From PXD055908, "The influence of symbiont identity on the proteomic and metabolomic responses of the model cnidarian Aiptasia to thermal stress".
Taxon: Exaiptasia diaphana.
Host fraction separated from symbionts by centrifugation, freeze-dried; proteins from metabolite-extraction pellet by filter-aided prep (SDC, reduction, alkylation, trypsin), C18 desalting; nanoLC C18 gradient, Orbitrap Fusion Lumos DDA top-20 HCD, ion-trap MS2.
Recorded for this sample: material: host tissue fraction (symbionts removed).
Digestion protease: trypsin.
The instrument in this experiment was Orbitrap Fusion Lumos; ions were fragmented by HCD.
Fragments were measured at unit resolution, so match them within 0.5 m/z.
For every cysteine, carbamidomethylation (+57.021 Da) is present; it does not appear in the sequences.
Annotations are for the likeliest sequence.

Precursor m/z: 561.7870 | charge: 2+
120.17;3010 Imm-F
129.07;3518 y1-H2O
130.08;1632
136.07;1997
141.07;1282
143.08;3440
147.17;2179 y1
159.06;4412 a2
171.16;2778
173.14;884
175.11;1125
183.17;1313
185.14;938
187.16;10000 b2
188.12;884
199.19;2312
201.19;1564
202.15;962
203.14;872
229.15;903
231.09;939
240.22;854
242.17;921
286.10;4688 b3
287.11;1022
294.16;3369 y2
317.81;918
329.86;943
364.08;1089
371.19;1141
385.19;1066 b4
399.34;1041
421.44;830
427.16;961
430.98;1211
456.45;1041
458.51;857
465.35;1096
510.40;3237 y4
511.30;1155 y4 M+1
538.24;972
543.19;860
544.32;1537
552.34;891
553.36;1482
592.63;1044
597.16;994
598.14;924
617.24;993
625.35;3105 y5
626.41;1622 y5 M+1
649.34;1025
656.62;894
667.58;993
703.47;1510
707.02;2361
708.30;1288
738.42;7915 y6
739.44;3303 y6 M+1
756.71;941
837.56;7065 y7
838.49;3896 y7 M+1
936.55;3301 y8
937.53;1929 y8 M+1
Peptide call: GEVVLDSEFK (confidence 0.99)
PTMs: none
Chemical formula: C50H79N11O18
Calculated monoisotopic mass: 1121.5605 Da
Error: -0.9 ppm
Taxon: Exaiptasia diaphana